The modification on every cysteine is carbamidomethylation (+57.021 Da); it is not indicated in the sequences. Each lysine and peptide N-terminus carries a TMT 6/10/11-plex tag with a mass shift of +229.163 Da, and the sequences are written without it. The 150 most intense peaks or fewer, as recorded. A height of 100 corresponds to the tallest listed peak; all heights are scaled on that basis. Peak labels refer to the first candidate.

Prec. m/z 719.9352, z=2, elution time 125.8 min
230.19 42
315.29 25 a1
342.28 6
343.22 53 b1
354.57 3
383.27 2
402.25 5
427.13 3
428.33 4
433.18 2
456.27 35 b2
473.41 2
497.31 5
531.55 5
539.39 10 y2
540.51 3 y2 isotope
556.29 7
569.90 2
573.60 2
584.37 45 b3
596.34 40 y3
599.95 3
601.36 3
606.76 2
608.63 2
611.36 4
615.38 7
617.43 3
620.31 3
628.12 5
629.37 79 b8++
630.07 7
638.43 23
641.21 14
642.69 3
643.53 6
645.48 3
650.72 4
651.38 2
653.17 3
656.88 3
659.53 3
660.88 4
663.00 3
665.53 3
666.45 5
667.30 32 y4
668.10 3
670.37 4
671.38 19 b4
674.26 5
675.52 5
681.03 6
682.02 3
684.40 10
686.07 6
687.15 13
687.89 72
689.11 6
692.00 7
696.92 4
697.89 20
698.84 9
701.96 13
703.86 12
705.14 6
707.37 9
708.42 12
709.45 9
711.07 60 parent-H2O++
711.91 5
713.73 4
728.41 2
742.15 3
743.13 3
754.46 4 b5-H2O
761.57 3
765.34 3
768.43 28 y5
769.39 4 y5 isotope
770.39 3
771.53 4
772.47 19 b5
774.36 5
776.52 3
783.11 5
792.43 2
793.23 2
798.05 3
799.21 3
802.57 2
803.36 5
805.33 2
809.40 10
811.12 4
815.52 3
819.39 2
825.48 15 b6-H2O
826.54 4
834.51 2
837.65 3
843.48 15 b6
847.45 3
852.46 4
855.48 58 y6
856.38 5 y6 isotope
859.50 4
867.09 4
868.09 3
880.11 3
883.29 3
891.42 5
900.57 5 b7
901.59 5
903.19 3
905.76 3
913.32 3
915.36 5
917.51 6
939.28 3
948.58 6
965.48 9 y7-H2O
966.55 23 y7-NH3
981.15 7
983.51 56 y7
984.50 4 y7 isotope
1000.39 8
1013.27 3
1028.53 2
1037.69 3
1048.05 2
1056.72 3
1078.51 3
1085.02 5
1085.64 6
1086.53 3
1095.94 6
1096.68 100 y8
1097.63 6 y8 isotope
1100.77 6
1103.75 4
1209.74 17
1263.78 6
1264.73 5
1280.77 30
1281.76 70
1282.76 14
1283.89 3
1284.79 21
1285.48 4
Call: ILQSTAGKY 0.99
Mods: only the fixed ones | Elemental formula: C60[13C]8H113N13[15N]2O18 | Error: -2.7 ppm | Cleavages seen: 8 of 8 | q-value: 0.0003 | Protein match: Maleylacetoacetate isomerase (Gstz1, P57113) | Protein positions: 145-153 | Neutral mass: 1437.856 Da | Order not shown by the fragments: none

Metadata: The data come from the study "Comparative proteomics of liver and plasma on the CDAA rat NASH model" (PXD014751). The specimen is from Rattus norvegicus. Experimental condition: strain: Han Wistar (RjHan:WI); time: 12 weeks on diet; diet: CDAA and CSAA animals mixed in one TMT plex. The protease here was trypsin. Measured on Orbitrap Fusion Lumos (CID). Low-resolution MS/MS; allow 0.5 m/z on fragment masses.